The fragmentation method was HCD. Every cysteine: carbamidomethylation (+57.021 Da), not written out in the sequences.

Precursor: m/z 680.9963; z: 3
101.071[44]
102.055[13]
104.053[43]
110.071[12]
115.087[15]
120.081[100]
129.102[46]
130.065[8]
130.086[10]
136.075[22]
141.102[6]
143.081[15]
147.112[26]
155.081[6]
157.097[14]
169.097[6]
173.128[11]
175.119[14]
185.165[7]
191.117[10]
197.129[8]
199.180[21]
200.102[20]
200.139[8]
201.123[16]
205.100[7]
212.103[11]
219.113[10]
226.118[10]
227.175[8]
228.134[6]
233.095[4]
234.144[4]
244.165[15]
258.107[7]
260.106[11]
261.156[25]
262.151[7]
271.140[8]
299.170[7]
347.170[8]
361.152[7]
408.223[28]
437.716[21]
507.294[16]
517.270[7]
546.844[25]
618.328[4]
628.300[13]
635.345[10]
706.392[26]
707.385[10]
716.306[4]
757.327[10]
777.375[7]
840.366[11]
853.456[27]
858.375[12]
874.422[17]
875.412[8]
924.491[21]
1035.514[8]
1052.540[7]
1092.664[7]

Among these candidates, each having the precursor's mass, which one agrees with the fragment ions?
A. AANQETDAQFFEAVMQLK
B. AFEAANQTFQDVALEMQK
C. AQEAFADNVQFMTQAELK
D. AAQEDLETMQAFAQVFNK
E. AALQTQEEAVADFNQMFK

Answer: D
Totals of matched b and y ions: 2 for A, 2 for B, 2 for C, 14 for D and 2 for E.

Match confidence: 99%
Peak labels: 101.071 [immonium Q], 102.055 [immonium E], 104.053 [immonium M], 115.087 [a2], 120.081 [immonium F], 129.102 [y1-H2O], 130.086 [y1-NH3], 143.081 [b2], 147.112 [y1], 191.117 [internal-AF-CO], 200.102 [internal-AQ], 200.139 [internal-QV-CO], 205.100 [internal-TM-CO], 219.113 [internal-AF], 228.134 [internal-QV], 233.095 [internal-TM], 258.107 [internal-QE], 260.106 [internal-MQ], 261.156 [y2], 271.140 [b3], 299.170 [internal-AQV], 347.170 [internal-QAF], 361.152 [internal-TMQ], 408.223 [y3], 507.294 [y4], 618.328 [y5-NH3], 628.300 [b6], 635.345 [y5], 706.392 [y6], 757.327 [b7], 840.366 [b8-H2O], 853.456 [y7], 858.375 [b8], 924.491 [y8], 1035.514 [y9-NH3], 1052.540 [y9]